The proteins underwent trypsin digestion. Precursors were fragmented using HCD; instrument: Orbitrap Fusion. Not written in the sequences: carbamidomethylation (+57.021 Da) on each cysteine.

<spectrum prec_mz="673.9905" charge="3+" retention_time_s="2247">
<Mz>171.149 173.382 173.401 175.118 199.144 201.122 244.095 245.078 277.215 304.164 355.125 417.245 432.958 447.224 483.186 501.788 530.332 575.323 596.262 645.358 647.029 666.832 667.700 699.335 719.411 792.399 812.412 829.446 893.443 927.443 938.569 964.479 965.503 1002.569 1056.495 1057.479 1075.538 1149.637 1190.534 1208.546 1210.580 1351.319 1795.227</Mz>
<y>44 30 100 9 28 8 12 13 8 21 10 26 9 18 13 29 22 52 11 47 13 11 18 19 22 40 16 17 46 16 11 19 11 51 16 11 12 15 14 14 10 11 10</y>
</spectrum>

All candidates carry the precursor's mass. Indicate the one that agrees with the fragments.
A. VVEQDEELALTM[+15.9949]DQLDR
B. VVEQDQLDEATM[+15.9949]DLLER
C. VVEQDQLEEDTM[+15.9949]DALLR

VVEQDQLDEATM[+15.9949]DLLER (B).

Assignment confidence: 0.99
Explained peaks:
* 645.358 = y5
* 893.443 = y7
* 171.149 = a2
* 792.399 = y6
* 199.144 = b2
* 417.245 = y3
* 530.332 = y4
* 304.164 = y2
* 964.479 = y8
* 699.335 = b6
* 447.224 = y7++
* 829.446 = y7-CH4SO
* 1056.495 = b9
* 812.412 = b7
* 927.443 = b8
* 1190.534 = y10-H2O
* 1208.546 = y10
* 245.078 = internal DE
* 244.095 = internal QD
* 596.262 = y10-NH3++
* 1210.580 = b11-H2O
* 175.118 = y1